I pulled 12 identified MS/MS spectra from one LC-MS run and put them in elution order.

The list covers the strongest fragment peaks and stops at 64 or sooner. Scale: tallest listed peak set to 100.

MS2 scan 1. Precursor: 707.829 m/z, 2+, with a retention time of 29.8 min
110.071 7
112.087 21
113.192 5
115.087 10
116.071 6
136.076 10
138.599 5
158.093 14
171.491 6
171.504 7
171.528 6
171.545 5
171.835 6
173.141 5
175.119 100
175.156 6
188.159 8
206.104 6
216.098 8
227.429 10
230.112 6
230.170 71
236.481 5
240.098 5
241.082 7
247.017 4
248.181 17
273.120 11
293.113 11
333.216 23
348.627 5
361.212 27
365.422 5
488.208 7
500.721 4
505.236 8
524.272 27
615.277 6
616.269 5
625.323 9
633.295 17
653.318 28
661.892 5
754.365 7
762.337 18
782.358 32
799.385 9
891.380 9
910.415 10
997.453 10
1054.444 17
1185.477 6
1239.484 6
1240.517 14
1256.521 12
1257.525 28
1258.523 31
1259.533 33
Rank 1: (+229.16)-MYEEQSQDR - secure, 99%
Backbone bonds with an ion: 7 of 8
Annotated peaks:
110.071 7 none
112.087 21 immonium R-NH3
113.192 5 none
115.087 10 none
116.071 6 none
136.076 10 immonium Y
138.599 5 none
158.093 14 y1-NH3
171.491 6 none
171.504 7 none
171.528 6 none
171.545 5 none
171.835 6 none
173.141 5 none
175.119 100 y1
175.156 6 none
188.159 8 none
206.104 6 none
216.098 8 internal QS
227.429 10 none
230.112 6 none
230.170 71 cleaved tag
236.481 5 none
240.098 5 none
241.082 7 none
247.017 4 none
248.181 17 none
273.120 11 y2-NH3
293.113 11 internal YE
333.216 23 a1
348.627 5 none
361.212 27 b1
365.422 5 none
488.208 7 y4-NH3
500.721 4 none
505.236 8 y4
524.272 27 b2
615.277 6 y5-H2O
616.269 5 y5-NH3
625.323 9 a3
633.295 17 y5
653.318 28 b3
661.892 5 none
754.365 7 a4
762.337 18 y6
782.358 32 b4
799.385 9 none
891.380 9 y7
910.415 10 b5
997.453 10 b6
1054.444 17 y8
1185.477 6 none
1239.484 6 none
1240.517 14 none
1256.521 12 none
1257.525 28 none
1258.523 31 none
1259.533 33 none

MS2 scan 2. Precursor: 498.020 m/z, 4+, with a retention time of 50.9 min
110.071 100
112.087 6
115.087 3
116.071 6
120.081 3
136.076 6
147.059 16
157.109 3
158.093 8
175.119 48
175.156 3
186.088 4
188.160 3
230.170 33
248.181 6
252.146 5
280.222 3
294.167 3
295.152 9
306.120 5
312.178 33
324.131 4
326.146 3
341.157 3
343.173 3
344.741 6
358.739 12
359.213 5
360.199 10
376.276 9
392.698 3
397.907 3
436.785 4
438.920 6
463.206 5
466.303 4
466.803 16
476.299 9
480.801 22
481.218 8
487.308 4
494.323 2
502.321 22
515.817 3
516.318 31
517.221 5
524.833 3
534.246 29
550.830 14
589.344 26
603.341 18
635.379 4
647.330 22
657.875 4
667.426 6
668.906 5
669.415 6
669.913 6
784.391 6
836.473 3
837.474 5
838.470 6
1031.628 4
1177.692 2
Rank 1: [+229.1629]-EK[+229.1629]PFAC[+71.0371]HLC[+71.0371]GQR - probable, 90%
Annotated peaks:
110.071 100 immonium H
112.087 6 immonium R-NH3
115.087 3 none
116.071 6 none
120.081 3 immonium F
136.076 6 none
147.059 16 none
157.109 3 y1-H2O
158.093 8 y1-NH3
175.119 48 y1
175.156 3 none
186.088 4 internal GQ
188.160 3 none
230.170 33 cleaved tag
248.181 6 none
252.146 5 none
280.222 3 none
294.167 3 none
295.152 9 none
306.120 5 none
312.178 33 none
324.131 4 none
326.146 3 none
341.157 3 none
343.173 3 y3-NH3
344.741 6 none
358.739 12 b2++
359.213 5 b1
360.199 10 y3
376.276 9 none
392.698 3 y6++
397.907 3 none
436.785 4 none
438.920 6 none
463.206 5 none
466.303 4 none
466.803 16 none
476.299 9 none
480.801 22 b4++
481.218 8 none
487.308 4 none
494.323 2 none
502.321 22 none
515.817 3 none
516.318 31 b5++
517.221 5 y4-NH3
524.833 3 none
534.246 29 y4
550.830 14 none
589.344 26 none
603.341 18 b6++
635.379 4 none
647.330 22 y5
657.875 4 none
667.426 6 none
668.906 5 none
669.415 6 none
669.913 6 none
784.391 6 y6
836.473 3 none
837.474 5 none
838.470 6 none
1031.628 4 b5
1177.692 2 none

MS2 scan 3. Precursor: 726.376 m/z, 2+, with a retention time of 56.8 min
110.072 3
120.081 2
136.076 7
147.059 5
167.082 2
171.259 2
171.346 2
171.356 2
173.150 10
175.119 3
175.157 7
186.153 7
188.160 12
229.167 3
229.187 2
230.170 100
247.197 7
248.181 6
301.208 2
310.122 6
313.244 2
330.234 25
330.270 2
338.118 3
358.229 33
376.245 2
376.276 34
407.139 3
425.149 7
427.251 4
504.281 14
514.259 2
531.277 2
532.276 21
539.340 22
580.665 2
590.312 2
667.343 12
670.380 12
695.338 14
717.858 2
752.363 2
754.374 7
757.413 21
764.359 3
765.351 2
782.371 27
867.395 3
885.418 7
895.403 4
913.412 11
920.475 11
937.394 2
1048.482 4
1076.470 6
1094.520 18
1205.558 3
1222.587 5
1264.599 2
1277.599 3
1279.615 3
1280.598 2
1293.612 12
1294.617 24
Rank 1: [+229.1629]-QC[+71.0371]YSMYK[+229.1629] - probable, 90%
Annotated peaks:
110.072 3 none
120.081 2 none
136.076 7 immonium Y
147.059 5 none
167.082 2 none
171.259 2 none
171.346 2 none
171.356 2 none
173.150 10 none
175.119 3 none
175.157 7 none
186.153 7 none
188.160 12 none
229.167 3 none
229.187 2 none
230.170 100 cleaved tag
247.197 7 none
248.181 6 none
301.208 2 none
310.122 6 internal C[+71.0371]Y-CO
313.244 2 none
330.234 25 a1
330.270 2 none
338.118 3 internal C[+71.0371]Y
358.229 33 b1
376.245 2 none
376.276 34 y1
407.139 3 internal C[+71.0371]YS-H2O
425.149 7 internal C[+71.0371]YS
427.251 4 none
504.281 14 a2
514.259 2 none
531.277 2 none
532.276 21 b2
539.340 22 y2
580.665 2 none
590.312 2 none
667.343 12 a3
670.380 12 y3
695.338 14 b3
717.858 2 precursor-NH3++
752.363 2 none
754.374 7 a4
757.413 21 y4
764.359 3 b4-H2O
765.351 2 b4-NH3
782.371 27 b4
867.395 3 none
885.418 7 a5
895.403 4 b5-H2O
913.412 11 b5
920.475 11 y5
937.394 2 none
1048.482 4 a6
1076.470 6 b6
1094.520 18 y6
1205.558 3 none
1222.587 5 none
1264.599 2 none
1277.599 3 none
1279.615 3 none
1280.598 2 none
1293.612 12 none
1294.617 24 none

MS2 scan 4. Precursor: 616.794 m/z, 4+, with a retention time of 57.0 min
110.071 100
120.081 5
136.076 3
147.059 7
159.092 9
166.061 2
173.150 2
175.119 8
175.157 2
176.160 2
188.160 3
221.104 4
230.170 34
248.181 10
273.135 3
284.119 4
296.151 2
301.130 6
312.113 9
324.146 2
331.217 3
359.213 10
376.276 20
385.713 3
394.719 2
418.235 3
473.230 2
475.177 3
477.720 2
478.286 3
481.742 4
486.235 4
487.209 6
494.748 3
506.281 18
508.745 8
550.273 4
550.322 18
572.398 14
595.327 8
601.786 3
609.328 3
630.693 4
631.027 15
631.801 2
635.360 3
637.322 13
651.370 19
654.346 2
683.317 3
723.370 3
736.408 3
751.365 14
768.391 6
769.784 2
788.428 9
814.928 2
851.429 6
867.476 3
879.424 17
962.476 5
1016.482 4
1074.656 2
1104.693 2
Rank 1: [+229.1629]-EFMNQHWYHC[+71.0371]HTC[+71.0371]K[+229.1629] - probable, 90%
Annotated peaks:
110.071 100 immonium H
120.081 5 immonium F
136.076 3 immonium Y
147.059 7 none
159.092 9 immonium W
166.061 2 none
173.150 2 none
175.119 8 none
175.157 2 none
176.160 2 none
188.160 3 none
221.104 4 none
230.170 34 cleaved tag
248.181 10 none
273.135 3 internal YH-CO
284.119 4 internal HC[+71.0371]-CO
296.151 2 internal HW-CO
301.130 6 internal YH
312.113 9 internal HC[+71.0371]
324.146 2 internal HW
331.217 3 a1
359.213 10 b1
376.276 20 y1
385.713 3 y4-H2O++
394.719 2 y4++
418.235 3 none
473.230 2 y5-NH3++
475.177 3 internal YHC[+71.0371]
477.720 2 none
478.286 3 a2
481.742 4 y5++
486.235 4 none
487.209 6 internal HWY
494.748 3 none
506.281 18 b2
508.745 8 b6++
550.273 4 y6++
550.322 18 y2
572.398 14 none
595.327 8 none
601.786 3 b7++
609.328 3 a3
630.693 4 none
631.027 15 none
631.801 2 y7++
635.360 3 none
637.322 13 b3
651.370 19 y3
654.346 2 none
683.317 3 b8++
723.370 3 a4
736.408 3 none
751.365 14 b4
768.391 6 none
769.784 2 none
788.428 9 y4
814.928 2 none
851.429 6 a5
867.476 3 none
879.424 17 b5
962.476 5 y5
1016.482 4 b6
1074.656 2 none
1104.693 2 none

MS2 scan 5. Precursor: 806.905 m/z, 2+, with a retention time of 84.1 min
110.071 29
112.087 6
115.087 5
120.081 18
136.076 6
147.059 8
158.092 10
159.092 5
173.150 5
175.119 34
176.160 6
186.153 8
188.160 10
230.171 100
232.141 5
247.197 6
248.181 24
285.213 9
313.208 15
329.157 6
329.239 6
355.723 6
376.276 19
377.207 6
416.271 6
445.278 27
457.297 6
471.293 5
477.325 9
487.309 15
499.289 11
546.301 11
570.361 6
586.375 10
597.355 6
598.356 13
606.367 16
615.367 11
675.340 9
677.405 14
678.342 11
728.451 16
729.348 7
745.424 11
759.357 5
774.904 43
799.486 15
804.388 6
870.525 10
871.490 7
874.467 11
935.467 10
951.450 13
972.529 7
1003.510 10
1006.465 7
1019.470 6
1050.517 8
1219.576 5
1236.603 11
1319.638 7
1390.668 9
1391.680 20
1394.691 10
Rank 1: (+229.16)-M(+15.99)WVFEETVNGR - secure, 99%
Backbone bonds with an ion: 8 of 10
Annotated peaks:
110.071 29 none
112.087 6 immonium R-NH3
115.087 5 none
120.081 18 immonium F
136.076 6 none
147.059 8 none
158.092 10 y1-NH3
159.092 5 immonium W
173.150 5 none
175.119 34 y1
176.160 6 none
186.153 8 none
188.160 10 none
230.171 100 cleaved tag
232.141 5 y2
247.197 6 none
248.181 24 none
285.213 9 none
313.208 15 none
329.157 6 y3-NH3
329.239 6 none
355.723 6 none
376.276 19 none
377.207 6 b1
416.271 6 none
445.278 27 none
457.297 6 none
471.293 5 none
477.325 9 none
487.309 15 none
499.289 11 b2-CH4SO
546.301 11 y5
570.361 6 none
586.375 10 none
597.355 6 none
598.356 13 b3-CH4SO
606.367 16 none
615.367 11 none
675.340 9 y6
677.405 14 none
678.342 11 none
728.451 16 none
729.348 7 none
745.424 11 b4-CH4SO
759.357 5 none
774.904 43 precursor-CH4SO++
799.486 15 none
804.388 6 y7
870.525 10 none
871.490 7 none
874.467 11 b5-CH4SO
935.467 10 none
951.450 13 y8
972.529 7 none
1003.510 10 b6-CH4SO
1006.465 7 none
1019.470 6 none
1050.517 8 y9
1219.576 5 y10-NH3
1236.603 11 y10
1319.638 7 none
1390.668 9 none
1391.680 20 none
1394.691 10 none

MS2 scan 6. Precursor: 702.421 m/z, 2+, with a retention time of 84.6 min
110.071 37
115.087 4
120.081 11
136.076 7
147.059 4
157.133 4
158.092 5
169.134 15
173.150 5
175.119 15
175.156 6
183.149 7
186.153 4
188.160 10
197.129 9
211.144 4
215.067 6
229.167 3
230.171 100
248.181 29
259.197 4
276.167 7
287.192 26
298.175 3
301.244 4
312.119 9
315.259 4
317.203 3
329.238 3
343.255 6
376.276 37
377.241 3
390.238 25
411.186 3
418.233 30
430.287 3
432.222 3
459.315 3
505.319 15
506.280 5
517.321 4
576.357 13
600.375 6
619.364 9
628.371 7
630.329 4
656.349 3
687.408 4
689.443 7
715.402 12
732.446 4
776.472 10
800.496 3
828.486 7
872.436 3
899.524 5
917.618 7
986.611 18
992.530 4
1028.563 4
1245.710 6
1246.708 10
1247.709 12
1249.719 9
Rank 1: (+229.16)-GMPLSLAEK(+229.16) - secure, 99%
Backbone bonds with an ion: 7 of 8
Annotated peaks:
110.071 37 none
115.087 4 none
120.081 11 none
136.076 7 none
147.059 4 none
157.133 4 none
158.092 5 none
169.134 15 none
173.150 5 none
175.119 15 none
175.156 6 none
183.149 7 none
186.153 4 none
188.160 10 none
197.129 9 none
211.144 4 none
215.067 6 none
229.167 3 none
230.171 100 cleaved tag
248.181 29 none
259.197 4 a1
276.167 7 none
287.192 26 b1
298.175 3 internal PLS
301.244 4 none
312.119 9 none
315.259 4 none
317.203 3 none
329.238 3 none
343.255 6 none
376.276 37 y1
377.241 3 none
390.238 25 a2
411.186 3 none
418.233 30 b2
430.287 3 none
432.222 3 none
459.315 3 none
505.319 15 y2
506.280 5 none
517.321 4 none
576.357 13 y3
600.375 6 a4
619.364 9 none
628.371 7 b4
630.329 4 none
656.349 3 none
687.408 4 a5
689.443 7 y4
715.402 12 b5
732.446 4 none
776.472 10 y5
800.496 3 a6
828.486 7 b6
872.436 3 none
899.524 5 b7
917.618 7 none
986.611 18 y7
992.530 4 none
1028.563 4 b8
1245.710 6 none
1246.708 10 none
1247.709 12 none
1249.719 9 none

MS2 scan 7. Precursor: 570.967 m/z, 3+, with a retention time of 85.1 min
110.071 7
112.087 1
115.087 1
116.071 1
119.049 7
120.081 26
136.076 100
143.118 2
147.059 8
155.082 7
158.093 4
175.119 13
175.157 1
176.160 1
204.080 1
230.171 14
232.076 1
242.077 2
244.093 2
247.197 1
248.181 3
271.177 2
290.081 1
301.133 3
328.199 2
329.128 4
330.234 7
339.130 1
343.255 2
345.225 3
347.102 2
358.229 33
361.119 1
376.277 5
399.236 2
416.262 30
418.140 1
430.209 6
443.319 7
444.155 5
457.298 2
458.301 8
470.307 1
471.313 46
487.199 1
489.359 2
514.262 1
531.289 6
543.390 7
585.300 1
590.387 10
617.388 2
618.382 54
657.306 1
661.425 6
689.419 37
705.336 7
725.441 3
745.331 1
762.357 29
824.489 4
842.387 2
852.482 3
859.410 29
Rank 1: [+229.1629]-QLFAYPGC[+71.0371]DAGIR - probable, 90%
Annotated peaks:
110.071 7 none
112.087 1 immonium R-NH3
115.087 1 none
116.071 1 none
119.049 7 none
120.081 26 immonium F
136.076 100 immonium Y
143.118 2 none
147.059 8 none
155.082 7 internal PG
158.093 4 y1-NH3
175.119 13 y1
175.157 1 none
176.160 1 none
204.080 1 internal GC[+71.0371]-CO
230.171 14 cleaved tag
232.076 1 internal GC[+71.0371]
242.077 2 none
244.093 2 internal DAG
247.197 1 none
248.181 3 none
271.177 2 y2-NH3
290.081 1 internal C[+71.0371]D
301.133 3 none
328.199 2 y3-NH3
329.128 4 internal PGC[+71.0371]
330.234 7 a1
339.130 1 none
343.255 2 none
345.225 3 y3
347.102 2 internal GC[+71.0371]D
358.229 33 b1
361.119 1 internal C[+71.0371]DA
376.277 5 none
399.236 2 y4-NH3
416.262 30 y4
418.140 1 internal GC[+71.0371]DA
430.209 6 y8++
443.319 7 a2
444.155 5 internal PGC[+71.0371]D
457.298 2 none
458.301 8 none
470.307 1 none
471.313 46 b2
487.199 1 none
489.359 2 none
514.262 1 y5-NH3
531.289 6 y5
543.390 7 none
585.300 1 none
590.387 10 a3
617.388 2 none
618.382 54 b3
657.306 1 none
661.425 6 a4
689.419 37 b4
705.336 7 y6
725.441 3 none
745.331 1 y7-NH3
762.357 29 y7
824.489 4 a5
842.387 2 y8-NH3
852.482 3 b5
859.410 29 y8

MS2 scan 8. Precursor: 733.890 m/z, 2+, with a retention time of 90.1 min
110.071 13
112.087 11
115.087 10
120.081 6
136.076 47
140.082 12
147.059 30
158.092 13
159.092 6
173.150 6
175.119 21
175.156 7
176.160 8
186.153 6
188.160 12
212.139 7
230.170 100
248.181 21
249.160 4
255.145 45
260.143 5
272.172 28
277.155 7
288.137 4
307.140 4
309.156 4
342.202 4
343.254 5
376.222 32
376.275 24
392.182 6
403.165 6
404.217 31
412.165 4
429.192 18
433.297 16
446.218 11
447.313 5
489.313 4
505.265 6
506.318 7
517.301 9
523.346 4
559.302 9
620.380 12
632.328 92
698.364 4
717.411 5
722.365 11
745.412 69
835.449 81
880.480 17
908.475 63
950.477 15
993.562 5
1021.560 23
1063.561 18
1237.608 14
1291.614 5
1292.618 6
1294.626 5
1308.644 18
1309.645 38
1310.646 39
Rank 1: [+229.1629]-C[+71.0371]LDLYLC[+71.0371]PR - probable, 90%
Annotated peaks:
110.071 13 none
112.087 11 immonium R-NH3
115.087 10 none
120.081 6 none
136.076 47 immonium Y
140.082 12 none
147.059 30 none
158.092 13 y1-NH3
159.092 6 none
173.150 6 none
175.119 21 y1
175.156 7 none
176.160 8 none
186.153 6 none
188.160 12 none
212.139 7 none
230.170 100 cleaved tag
248.181 21 none
249.160 4 internal LY-CO
255.145 45 y2-NH3
260.143 5 internal LC[+71.0371]-CO
272.172 28 y2
277.155 7 internal LY
288.137 4 internal LC[+71.0371]
307.140 4 none
309.156 4 none
342.202 4 internal LDL
343.254 5 none
376.222 32 a1
376.275 24 none
392.182 6 internal DLY
403.165 6 none
404.217 31 b1
412.165 4 none
429.192 18 y3-NH3
433.297 16 none
446.218 11 y3
447.313 5 none
489.313 4 none
505.265 6 internal LDLY
506.318 7 none
517.301 9 b2
523.346 4 none
559.302 9 y4
620.380 12 none
632.328 92 b3
698.364 4 none
717.411 5 none
722.365 11 y5
745.412 69 b4
835.449 81 y6
880.480 17 a5
908.475 63 b5
950.477 15 y7
993.562 5 a6
1021.560 23 b6
1063.561 18 y8
1237.608 14 none
1291.614 5 none
1292.618 6 none
1294.626 5 none
1308.644 18 none
1309.645 38 none
1310.646 39 none

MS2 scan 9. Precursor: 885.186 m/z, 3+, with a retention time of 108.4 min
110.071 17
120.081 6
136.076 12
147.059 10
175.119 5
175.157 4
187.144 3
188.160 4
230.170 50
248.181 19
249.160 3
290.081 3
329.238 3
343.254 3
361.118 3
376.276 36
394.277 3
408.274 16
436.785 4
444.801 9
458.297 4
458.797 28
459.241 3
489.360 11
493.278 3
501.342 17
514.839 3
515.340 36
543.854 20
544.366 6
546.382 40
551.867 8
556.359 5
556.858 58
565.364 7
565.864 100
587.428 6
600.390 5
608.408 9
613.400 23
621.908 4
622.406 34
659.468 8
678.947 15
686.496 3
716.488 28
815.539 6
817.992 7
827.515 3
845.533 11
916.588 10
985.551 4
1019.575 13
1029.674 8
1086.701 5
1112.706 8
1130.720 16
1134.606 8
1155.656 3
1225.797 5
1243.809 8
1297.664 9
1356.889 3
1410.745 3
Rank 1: [+229.1629]-K[+229.1629]VETITIIYDC[+71.0371]EGLGLK[+229.1629] - probable, 90%
Annotated peaks:
110.071 17 none
120.081 6 none
136.076 12 immonium Y
147.059 10 none
175.119 5 none
175.157 4 none
187.144 3 none
188.160 4 none
230.170 50 cleaved tag
248.181 19 none
249.160 3 none
290.081 3 internal DC[+71.0371]
329.238 3 none
343.254 3 none
361.118 3 internal C[+71.0371]EG
376.276 36 y1
394.277 3 none
408.274 16 b3++
436.785 4 none
444.801 9 none
458.297 4 none
458.797 28 b4++
459.241 3 none
489.360 11 y2
493.278 3 none
501.342 17 none
514.839 3 none
515.340 36 b5++
543.854 20 none
544.366 6 none
546.382 40 y3
551.867 8 none
556.359 5 none
556.858 58 b6-H2O++
565.364 7 none
565.864 100 b6++
587.428 6 b1
600.390 5 none
608.408 9 none
613.400 23 b7-H2O++
621.908 4 none
622.406 34 b7++
659.468 8 y4
678.947 15 b8++
686.496 3 b2
716.488 28 y5
815.539 6 b3
817.992 7 b10++
827.515 3 y6-H2O
845.533 11 y6
916.588 10 b4
985.551 4 none
1019.575 13 y7
1029.674 8 b5
1086.701 5 none
1112.706 8 b6-H2O
1130.720 16 b6
1134.606 8 y8
1155.656 3 none
1225.797 5 b7-H2O
1243.809 8 b7
1297.664 9 y9
1356.889 3 b8
1410.745 3 y10

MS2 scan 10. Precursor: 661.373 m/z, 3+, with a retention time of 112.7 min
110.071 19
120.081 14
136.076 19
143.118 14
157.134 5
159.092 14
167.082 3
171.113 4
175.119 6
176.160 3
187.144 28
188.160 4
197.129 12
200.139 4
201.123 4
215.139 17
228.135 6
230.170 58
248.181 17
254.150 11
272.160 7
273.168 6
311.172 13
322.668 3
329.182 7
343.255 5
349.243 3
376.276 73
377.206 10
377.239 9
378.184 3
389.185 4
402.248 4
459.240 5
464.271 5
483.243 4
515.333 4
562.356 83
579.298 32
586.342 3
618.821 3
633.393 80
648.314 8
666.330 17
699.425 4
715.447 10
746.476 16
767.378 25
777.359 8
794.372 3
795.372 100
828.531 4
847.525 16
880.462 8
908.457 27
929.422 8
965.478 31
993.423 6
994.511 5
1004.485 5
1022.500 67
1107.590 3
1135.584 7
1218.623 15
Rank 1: (+229.16)-FSDSEIGGITIAWK(+229.16) - secure, 99%
Backbone bonds with an ion: 13 of 13
Annotated peaks:
110.071 19 none
120.081 14 immonium F
136.076 19 none
143.118 14 internal IG-CO
157.134 5 none
159.092 14 immonium W
167.082 3 none
171.113 4 internal IG
175.119 6 none
176.160 3 none
187.144 28 internal IT-CO
188.160 4 none
197.129 12 internal IT-H2O
200.139 4 none
201.123 4 none
215.139 17 internal IT
228.135 6 internal IGG
230.170 58 cleaved tag
248.181 17 none
254.150 11 internal GIT-H2O
272.160 7 internal GIT
273.168 6 y2-NH3++
311.172 13 none
322.668 3 none
329.182 7 internal GGIT
343.255 5 none
349.243 3 a1
376.276 73 y1
377.206 10 none
377.239 9 b1
378.184 3 none
389.185 4 none
402.248 4 none
459.240 5 none
464.271 5 b2
483.243 4 none
515.333 4 none
562.356 83 y2
579.298 32 b3
586.342 3 none
618.821 3 none
633.393 80 y3
648.314 8 b4-H2O
666.330 17 b4
699.425 4 none
715.447 10 none
746.476 16 y4
767.378 25 a5
777.359 8 b5-H2O
794.372 3 none
795.372 100 b5
828.531 4 none
847.525 16 y5
880.462 8 a6
908.457 27 b6
929.422 8 none
965.478 31 b7
993.423 6 none
994.511 5 a8
1004.485 5 b8-H2O
1022.500 67 b8
1107.590 3 a9
1135.584 7 b9
1218.623 15 b10-H2O

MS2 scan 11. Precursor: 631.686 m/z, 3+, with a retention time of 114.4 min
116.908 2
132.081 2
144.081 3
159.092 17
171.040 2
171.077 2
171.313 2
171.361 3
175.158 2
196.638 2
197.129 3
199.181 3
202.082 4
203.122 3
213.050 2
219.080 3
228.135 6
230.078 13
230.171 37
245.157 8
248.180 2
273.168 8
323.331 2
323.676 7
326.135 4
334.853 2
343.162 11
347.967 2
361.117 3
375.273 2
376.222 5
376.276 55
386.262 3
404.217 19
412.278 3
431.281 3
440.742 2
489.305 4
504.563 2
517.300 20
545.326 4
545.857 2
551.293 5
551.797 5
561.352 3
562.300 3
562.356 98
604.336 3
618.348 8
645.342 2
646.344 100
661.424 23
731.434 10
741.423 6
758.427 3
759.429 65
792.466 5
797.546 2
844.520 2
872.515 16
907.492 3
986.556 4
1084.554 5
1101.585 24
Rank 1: [+229.1629]-C[+71.0371]IEILNDMVWK[+229.1629] - probable, 90%
Annotated peaks:
116.908 2 none
132.081 2 none
144.081 3 none
159.092 17 immonium W
171.040 2 none
171.077 2 none
171.313 2 none
171.361 3 none
175.158 2 none
196.638 2 none
197.129 3 none
199.181 3 none
202.082 4 internal ND-CO
203.122 3 none
213.050 2 none
219.080 3 none
228.135 6 internal LN
230.078 13 internal ND
230.171 37 cleaved tag
245.157 8 none
248.180 2 none
273.168 8 y2-NH3++
323.331 2 none
323.676 7 none
326.135 4 none
334.853 2 none
343.162 11 internal LND
347.967 2 none
361.117 3 internal NDM
375.273 2 none
376.222 5 a1
376.276 55 y1
386.262 3 none
404.217 19 b1
412.278 3 none
431.281 3 none
440.742 2 none
489.305 4 a2
504.563 2 none
517.300 20 b2
545.326 4 y2-NH3
545.857 2 none
551.293 5 none
551.797 5 none
561.352 3 none
562.300 3 none
562.356 98 y2
604.336 3 none
618.348 8 a3
645.342 2 none
646.344 100 b3
661.424 23 y3
731.434 10 a4
741.423 6 b4-H2O
758.427 3 none
759.429 65 b4
792.466 5 y4
797.546 2 none
844.520 2 a5
872.515 16 b5
907.492 3 y5
986.556 4 b6
1084.554 5 b7-NH3
1101.585 24 b7

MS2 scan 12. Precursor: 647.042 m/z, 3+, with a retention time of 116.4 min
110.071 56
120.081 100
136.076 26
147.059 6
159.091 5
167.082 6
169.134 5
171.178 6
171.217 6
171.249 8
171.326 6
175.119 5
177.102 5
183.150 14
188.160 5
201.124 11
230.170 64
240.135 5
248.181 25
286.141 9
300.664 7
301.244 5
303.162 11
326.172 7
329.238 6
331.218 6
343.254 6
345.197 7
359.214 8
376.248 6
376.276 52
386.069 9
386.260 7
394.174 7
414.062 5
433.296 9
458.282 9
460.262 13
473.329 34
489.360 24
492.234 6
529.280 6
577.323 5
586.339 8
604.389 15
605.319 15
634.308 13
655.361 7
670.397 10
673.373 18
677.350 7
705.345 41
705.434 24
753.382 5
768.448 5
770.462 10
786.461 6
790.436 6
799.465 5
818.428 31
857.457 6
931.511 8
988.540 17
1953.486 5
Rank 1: [+229.1629]-TEC[+71.0371]ALLGFVTDLK[+229.1629] - probable, 90%
Annotated peaks:
110.071 56 none
120.081 100 immonium F
136.076 26 none
147.059 6 none
159.091 5 none
167.082 6 none
169.134 5 none
171.178 6 none
171.217 6 none
171.249 8 none
171.326 6 none
175.119 5 none
177.102 5 none
183.150 14 none
188.160 5 none
201.124 11 none
230.170 64 cleaved tag
240.135 5 none
248.181 25 none
286.141 9 none
300.664 7 none
301.244 5 none
303.162 11 none
326.172 7 none
329.238 6 none
331.218 6 b1
343.254 6 none
345.197 7 none
359.214 8 none
376.248 6 none
376.276 52 y1
386.069 9 none
386.260 7 none
394.174 7 none
414.062 5 none
433.296 9 none
458.282 9 none
460.262 13 b2
473.329 34 none
489.360 24 y2
492.234 6 none
529.280 6 none
577.323 5 none
586.339 8 none
604.389 15 y3
605.319 15 none
634.308 13 b3
655.361 7 none
670.397 10 none
673.373 18 none
677.350 7 a4
705.345 41 b4
705.434 24 y4
753.382 5 none
768.448 5 none
770.462 10 none
786.461 6 none
790.436 6 a5
799.465 5 none
818.428 31 b5
857.457 6 none
931.511 8 b6
988.540 17 b7
1953.486 5 none

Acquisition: The biological material was derived from Homo sapiens. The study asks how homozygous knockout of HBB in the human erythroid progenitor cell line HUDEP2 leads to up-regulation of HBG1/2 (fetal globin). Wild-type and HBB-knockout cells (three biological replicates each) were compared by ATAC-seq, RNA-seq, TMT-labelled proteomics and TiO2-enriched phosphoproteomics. Experimental condition: strain: HUDEP2; material: cells; mixed conditions: wild type and HBB knockout. The protein sample was treated with trypsin for digestion. Spectra were acquired by HCD fragmentation; the instrument was LTQ Orbitrap.